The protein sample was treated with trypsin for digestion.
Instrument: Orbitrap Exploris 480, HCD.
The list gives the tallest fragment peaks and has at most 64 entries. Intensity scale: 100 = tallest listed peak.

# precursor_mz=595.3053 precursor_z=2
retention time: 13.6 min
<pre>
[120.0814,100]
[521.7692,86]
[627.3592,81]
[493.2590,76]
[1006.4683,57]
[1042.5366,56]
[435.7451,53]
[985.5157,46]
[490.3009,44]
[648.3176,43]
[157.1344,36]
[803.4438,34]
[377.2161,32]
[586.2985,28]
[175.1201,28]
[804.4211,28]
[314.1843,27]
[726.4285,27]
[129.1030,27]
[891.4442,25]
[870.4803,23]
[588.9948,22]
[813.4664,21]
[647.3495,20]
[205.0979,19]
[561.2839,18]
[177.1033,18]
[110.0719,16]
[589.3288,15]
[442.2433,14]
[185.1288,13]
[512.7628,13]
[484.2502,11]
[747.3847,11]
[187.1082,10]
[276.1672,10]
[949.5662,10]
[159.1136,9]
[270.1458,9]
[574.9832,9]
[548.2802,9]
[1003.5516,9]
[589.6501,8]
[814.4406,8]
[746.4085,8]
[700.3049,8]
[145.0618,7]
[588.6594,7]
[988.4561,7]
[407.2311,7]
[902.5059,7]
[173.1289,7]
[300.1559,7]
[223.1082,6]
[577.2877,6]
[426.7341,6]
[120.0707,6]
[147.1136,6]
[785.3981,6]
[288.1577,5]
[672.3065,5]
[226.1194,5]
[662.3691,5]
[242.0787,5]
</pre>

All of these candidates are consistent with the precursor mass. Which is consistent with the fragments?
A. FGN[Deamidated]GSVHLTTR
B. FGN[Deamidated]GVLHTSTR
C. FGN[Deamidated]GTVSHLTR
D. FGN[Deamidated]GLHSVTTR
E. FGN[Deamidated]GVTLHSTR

A: FGN[Deamidated]GSVHLTTR.

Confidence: high
Marked peaks:
| m/z | ion |
|---|---|
| 120.0814 | immonium F |
| 521.7692 | y10(2+) |
| 627.3592 | y5 |
| 493.2590 | y9(2+) |
| 1042.5366 | y10 |
| 435.7451 | y8(2+) |
| 985.5157 | y9 |
| 490.3009 | y4 |
| 377.2161 | y3 |
| 586.2985 | prec-H2O(2+) |
| 175.1201 | y1 |
| 314.1843 | y5(2+) |
| 726.4285 | y6 |
| 870.4803 | y8 |
| 813.4664 | y7 |
| 205.0979 | b2 |
| 177.1033 | a2 |
| 110.0719 | immonium H |
| 512.7628 | y10-H2O(2+) |
| 484.2502 | y9-H2O(2+) |
| 187.1082 | int(SV) |
| 276.1672 | y2 |
| 159.1136 | int(SV-CO) |
| 700.3049 | b7 |
| 145.0618 | int(GS) |
| 407.2311 | y7(2+) |
| 426.7341 | y8-H2O(2+) |